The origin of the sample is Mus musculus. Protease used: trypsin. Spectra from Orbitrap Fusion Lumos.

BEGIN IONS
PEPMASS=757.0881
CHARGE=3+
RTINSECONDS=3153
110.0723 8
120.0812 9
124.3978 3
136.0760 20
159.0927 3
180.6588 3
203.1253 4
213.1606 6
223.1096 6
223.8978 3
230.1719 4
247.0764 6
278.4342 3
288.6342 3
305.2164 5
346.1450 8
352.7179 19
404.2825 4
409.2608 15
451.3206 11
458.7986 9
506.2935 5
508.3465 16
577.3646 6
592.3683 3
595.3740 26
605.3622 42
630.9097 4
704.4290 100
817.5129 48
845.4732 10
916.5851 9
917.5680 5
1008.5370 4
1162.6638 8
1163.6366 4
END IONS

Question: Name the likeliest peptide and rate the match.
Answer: [+304.2071]-GSGVVIVMDVYSYSGK[+304.2071] - firm

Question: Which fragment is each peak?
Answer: 451.32 = y1 +K[+304.2071]; 508.35 = y2 +G; 595.37 = y3 +S; 845.47 = y5 +SY; 1008.54 = y6 +Y; 506.29 = b3 +[+304.2071]-GSG; 605.36 = b4 +V; 704.43 = b5 +V; 817.51 = b6 +I; 916.59 = b7 +V; 1162.66 = b9 +MD; 577.36 = y3-H2O; 213.16 = int(VI); 247.08 = int(MD); 346.15 = int(VMD); 136.08 = Imm-Y; 305.22 = cleaved tag

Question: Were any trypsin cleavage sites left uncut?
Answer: Missed sites: 0.